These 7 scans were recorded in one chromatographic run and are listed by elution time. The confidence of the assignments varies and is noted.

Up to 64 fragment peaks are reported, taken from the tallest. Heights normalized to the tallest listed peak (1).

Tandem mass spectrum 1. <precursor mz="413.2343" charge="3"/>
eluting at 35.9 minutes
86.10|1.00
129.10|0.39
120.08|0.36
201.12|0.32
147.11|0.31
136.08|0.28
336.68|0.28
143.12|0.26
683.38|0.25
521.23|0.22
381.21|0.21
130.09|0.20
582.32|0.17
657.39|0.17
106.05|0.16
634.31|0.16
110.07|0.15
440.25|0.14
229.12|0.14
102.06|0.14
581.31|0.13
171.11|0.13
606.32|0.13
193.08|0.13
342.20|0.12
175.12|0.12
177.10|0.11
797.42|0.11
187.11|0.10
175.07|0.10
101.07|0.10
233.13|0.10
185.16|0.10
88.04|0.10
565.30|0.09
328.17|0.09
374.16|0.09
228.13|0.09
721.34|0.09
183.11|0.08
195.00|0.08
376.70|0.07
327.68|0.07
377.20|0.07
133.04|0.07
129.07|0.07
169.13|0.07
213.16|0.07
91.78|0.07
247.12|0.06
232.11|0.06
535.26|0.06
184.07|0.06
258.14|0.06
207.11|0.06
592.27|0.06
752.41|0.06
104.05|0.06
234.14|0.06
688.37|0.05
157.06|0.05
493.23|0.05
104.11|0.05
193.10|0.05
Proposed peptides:
  VEVLNPPREGK 90%
Modified residues: none | Error: -1.3 ppm | Protein: Ubiquitin-like domain-containing CTD phosphatase 1 (Ublcp1, Q8BGR9) | Species: Mus musculus
Marked peaks: {"86.10": "immonium L/I", "129.10": "y1-H2O", "201.12": "a2", "147.11": "y1", "683.38": "y6", "130.09": "y1-NH3", "229.12": "b2", "102.06": "immonium E", "342.20": "y6²⁺", "797.42": "y7", "187.11": "y2-NH3"}

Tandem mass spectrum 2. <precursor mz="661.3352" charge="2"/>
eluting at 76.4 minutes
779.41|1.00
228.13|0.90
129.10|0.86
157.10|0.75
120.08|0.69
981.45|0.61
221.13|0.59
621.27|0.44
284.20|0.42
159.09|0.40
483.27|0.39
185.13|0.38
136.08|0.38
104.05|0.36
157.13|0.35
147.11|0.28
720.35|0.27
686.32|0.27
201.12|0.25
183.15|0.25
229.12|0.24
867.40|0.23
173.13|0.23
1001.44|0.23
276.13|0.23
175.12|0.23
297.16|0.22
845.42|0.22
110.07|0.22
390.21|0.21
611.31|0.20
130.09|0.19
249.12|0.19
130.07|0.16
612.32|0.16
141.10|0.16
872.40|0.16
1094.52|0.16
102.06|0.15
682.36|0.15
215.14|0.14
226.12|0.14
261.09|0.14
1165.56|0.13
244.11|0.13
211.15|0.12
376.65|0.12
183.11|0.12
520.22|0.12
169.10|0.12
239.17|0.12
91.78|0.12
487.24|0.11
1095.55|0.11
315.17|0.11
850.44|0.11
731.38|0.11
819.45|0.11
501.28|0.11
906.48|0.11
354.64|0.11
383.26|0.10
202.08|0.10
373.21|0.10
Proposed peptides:
  GVAINFVTEEDK 99%
Modified residues: none | Error: -0.2 ppm | Protein: Eukaryotic initiation factor 4A-II (Eif4a2, P10630) | Species: Mus musculus
Marked peaks: {"228.13": "b3", "129.10": "a2", "157.10": "b2", "120.08": "immonium F", "981.45": "y8", "621.27": "y5", "284.20": "int. VAI", "147.11": "y1", "720.35": "y6", "867.40": "y7", "130.09": "y1-NH3", "1094.52": "y9", "102.06": "immonium E", "1165.56": "y10", "520.22": "y4"}
Likely interfering peptide: HAAYSVGWEMAPAGAPGPGR [z=3] - y1 175.12, y5 483.27, y8 682.36, b7 686.32, y9 779.41, b8 872.40

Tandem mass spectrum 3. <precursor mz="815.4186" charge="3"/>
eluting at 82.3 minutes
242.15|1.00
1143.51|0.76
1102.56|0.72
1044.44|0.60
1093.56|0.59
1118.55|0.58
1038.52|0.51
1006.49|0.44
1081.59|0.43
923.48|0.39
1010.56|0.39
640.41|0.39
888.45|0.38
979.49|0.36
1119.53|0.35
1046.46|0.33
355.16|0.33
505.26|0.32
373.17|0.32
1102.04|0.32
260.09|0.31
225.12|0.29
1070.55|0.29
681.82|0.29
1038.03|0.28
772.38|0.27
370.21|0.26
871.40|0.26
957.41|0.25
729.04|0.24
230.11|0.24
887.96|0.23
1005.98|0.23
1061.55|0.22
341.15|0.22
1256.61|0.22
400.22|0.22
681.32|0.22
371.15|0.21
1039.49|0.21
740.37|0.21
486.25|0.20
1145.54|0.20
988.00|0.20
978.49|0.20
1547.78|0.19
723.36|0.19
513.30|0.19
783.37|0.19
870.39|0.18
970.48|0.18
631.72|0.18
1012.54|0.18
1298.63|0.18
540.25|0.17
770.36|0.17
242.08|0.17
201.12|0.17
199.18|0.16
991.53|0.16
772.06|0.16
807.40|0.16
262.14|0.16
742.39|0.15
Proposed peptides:
  LQQTQAQVDEVVDIM(ox)RVNVDK 90%
Modified residues: oxidation on M15 | Error: -1.5 ppm | Protein: Vesicle-associated membrane protein 2 (Vamp2, P63044) | Species: Mus musculus
Marked peaks: {"242.15": "b2", "923.48": "y16²⁺", "225.12": "b2-NH3", "1038.03": "y18²⁺", "370.21": "b3", "887.96": "y15²⁺", "978.49": "y17-H2O²⁺", "1547.78": "y13", "262.14": "y2"}

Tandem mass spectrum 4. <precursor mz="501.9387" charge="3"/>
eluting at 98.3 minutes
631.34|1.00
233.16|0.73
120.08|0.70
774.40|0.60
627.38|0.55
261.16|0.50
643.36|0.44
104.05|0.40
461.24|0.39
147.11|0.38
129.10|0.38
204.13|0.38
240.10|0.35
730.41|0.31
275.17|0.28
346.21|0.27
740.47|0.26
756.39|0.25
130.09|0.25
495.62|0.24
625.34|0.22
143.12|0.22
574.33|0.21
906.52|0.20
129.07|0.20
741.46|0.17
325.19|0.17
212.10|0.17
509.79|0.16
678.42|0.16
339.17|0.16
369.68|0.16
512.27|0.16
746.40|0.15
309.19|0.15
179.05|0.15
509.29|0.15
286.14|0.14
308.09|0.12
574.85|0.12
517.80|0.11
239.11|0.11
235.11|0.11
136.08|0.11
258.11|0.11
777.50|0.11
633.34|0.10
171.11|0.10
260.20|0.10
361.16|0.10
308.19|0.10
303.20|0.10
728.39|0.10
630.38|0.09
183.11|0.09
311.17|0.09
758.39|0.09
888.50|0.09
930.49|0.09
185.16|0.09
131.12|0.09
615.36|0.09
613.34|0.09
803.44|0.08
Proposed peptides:
  EMRILMVGLDAAGK 99%
Modified residues: none | Error: -0.4 ppm
Marked peaks: {"631.34": "y7", "774.40": "b6", "643.36": "b5", "104.05": "immonium M", "461.24": "y5", "147.11": "y1", "129.10": "y1-H2O", "204.13": "y2", "730.41": "y8", "275.17": "y3", "346.21": "y4", "756.39": "b6-H2O", "130.09": "y1-NH3", "625.34": "b5-H2O", "512.27": "b4-H2O", "746.40": "a6", "286.14": "int. GLD", "258.11": "int. DAA", "930.49": "b8", "615.36": "a5", "613.34": "y7-H2O"}

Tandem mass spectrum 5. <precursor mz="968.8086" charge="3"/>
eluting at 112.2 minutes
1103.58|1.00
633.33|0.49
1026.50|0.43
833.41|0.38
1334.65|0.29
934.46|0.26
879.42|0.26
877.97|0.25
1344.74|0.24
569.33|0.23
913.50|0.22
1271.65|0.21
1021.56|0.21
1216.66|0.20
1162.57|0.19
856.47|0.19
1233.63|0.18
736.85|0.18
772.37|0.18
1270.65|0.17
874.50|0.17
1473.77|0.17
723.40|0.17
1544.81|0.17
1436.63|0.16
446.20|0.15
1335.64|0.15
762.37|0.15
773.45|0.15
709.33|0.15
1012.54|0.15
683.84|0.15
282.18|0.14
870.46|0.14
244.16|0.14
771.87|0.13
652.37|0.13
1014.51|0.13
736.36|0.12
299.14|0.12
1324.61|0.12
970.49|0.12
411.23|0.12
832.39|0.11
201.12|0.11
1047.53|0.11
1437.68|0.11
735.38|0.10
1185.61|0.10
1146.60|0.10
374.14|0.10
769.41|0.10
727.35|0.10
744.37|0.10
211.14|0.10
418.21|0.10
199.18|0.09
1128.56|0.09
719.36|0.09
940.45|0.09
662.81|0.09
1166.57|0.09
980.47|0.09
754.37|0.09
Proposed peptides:
  GETHQGVGLFPSNFVTADLTAEPEM(ox)IK 90%
Modified residues: oxidation on M25 | Error: +1.0 ppm | Protein: Signal transducing adapter molecule 1 (Stam, P70297) | Species: Mus musculus
Marked peaks: {"633.33": "y5", "1026.50": "b10", "833.41": "y7", "1334.65": "y12", "934.46": "y8", "879.42": "b9", "569.33": "y5-CH4SO", "1271.65": "y12-CH4SO 13C", "1162.57": "y10", "1270.65": "y12-CH4SO", "446.20": "int. FPSN", "762.37": "y6", "709.33": "b7", "870.46": "y8-CH4SO", "736.36": "b14²⁺", "299.14": "int. PSN", "1324.61": "b13", "1047.53": "y9", "374.14": "int. PEM(ox)", "769.41": "y7-CH4SO", "727.35": "b14-H2O²⁺", "744.37": "y6-H2O", "662.81": "b13²⁺"}

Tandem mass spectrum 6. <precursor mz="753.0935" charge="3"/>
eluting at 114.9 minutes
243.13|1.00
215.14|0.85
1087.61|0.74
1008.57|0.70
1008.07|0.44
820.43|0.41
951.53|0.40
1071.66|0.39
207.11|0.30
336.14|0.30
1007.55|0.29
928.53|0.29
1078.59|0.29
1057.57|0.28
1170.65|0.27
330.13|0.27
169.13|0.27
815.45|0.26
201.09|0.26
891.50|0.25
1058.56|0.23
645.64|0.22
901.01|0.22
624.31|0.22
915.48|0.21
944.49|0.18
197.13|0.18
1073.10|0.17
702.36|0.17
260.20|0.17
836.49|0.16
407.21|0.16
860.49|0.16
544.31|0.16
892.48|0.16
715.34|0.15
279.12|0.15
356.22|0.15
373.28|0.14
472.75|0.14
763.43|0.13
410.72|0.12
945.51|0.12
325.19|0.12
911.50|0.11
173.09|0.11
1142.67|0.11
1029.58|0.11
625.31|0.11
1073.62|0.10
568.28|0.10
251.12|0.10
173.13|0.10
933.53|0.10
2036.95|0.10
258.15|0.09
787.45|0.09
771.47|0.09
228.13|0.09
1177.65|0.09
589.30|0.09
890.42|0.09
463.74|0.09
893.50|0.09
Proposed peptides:
  LELTEMARLLPVQENFLLK 99%
Modified residues: none | Error: +1.5 ppm | Protein: Calbindin (Calb1, P12658) | Species: Mus musculus
Marked peaks: {"243.13": "b2", "215.14": "a2", "1087.61": "y9", "1008.57": "y17²⁺ 13C", "1008.07": "y17²⁺", "951.53": "y16²⁺", "1057.57": "b9", "1170.65": "b10", "169.13": "int. PV-CO", "891.50": "y7", "901.01": "y15²⁺", "944.49": "b8", "197.13": "int. PV", "260.20": "y2", "836.49": "y14²⁺", "544.31": "y9²⁺", "892.48": "y15-NH3²⁺", "715.34": "int. PVQENF", "356.22": "b3", "373.28": "y3", "472.75": "b8²⁺", "763.43": "y6", "325.19": "int. PVQ", "1029.58": "a9", "568.28": "int. PVQEN", "228.13": "int. VQ", "463.74": "b8-H2O²⁺"}

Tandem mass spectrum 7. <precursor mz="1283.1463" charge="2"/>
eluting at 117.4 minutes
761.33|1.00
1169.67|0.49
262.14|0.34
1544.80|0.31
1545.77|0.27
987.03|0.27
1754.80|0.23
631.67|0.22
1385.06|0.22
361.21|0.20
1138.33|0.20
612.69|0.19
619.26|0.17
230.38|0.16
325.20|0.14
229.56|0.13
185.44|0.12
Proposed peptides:
  (ac)-TSTSENVLFGM(ox)GNPLLDISAVVDK 60%
Marked peaks: {"761.33": "b7", "1169.67": "y11", "262.14": "y2", "1544.80": "y15", "361.21": "y3"}

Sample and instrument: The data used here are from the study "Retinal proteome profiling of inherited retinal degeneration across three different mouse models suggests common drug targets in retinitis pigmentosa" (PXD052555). Sample origin: Mus musculus. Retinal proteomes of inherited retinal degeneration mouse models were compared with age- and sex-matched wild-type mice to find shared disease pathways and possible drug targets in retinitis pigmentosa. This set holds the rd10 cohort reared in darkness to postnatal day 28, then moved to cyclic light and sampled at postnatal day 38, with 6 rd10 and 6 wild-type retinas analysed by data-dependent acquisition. Frozen retinas ground in liquid nitrogen, lysed in SDC buffer, reduced with TCEP, alkylated with chloroacetamide, digested with Lys-C and trypsin, desalted on C18; label-free DDA LC-MS/MS on Q Exactive, MaxQuant/MaxLFQ quantification. Protease: trypsin. Instrument used: Q Exactive. Fragmentation used: HCD.